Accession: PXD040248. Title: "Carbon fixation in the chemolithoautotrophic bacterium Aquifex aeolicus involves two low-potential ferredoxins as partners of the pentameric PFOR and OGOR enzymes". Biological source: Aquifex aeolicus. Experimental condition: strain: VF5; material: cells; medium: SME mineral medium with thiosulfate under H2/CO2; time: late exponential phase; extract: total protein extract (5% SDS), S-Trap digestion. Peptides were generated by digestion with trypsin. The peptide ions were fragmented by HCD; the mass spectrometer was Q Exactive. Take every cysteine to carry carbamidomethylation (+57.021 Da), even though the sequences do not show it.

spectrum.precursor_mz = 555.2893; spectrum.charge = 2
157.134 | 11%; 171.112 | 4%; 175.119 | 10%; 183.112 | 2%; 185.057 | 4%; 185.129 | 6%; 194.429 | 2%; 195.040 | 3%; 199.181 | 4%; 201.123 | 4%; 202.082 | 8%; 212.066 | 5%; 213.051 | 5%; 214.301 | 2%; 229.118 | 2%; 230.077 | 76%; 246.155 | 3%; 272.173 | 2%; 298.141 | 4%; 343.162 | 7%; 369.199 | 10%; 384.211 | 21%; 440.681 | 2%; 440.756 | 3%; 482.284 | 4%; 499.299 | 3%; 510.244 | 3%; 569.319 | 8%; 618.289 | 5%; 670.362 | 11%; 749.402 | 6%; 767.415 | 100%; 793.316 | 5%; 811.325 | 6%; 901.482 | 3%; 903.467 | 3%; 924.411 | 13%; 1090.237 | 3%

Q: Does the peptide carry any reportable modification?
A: No, none to report.

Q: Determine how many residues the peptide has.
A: Residues: 10.

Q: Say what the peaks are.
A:
175.119,y1 +R
369.199,y3 +GH
482.284,y4 +I
569.319,y5 +S
670.362,y6 +T
767.415,y7 +P
384.211,y7^2
440.756,y8^2 +L
230.077,b2 +DN
343.162,b3 +L
749.402,y7-H2O
212.066,b2-H2O
213.051,b2-NH3
202.082,a2
171.112,IG internal
183.112,SI-H2O internal
201.123,SI internal

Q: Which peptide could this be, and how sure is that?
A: DNLPTSIGHR
How sure: very strong

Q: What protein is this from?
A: Cytochrome c peroxidase (cpx, O66533), residues 85 to 94.

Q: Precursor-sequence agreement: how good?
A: Compared with the calculated m/z (555.2885), the error amounts to +1.4 ppm.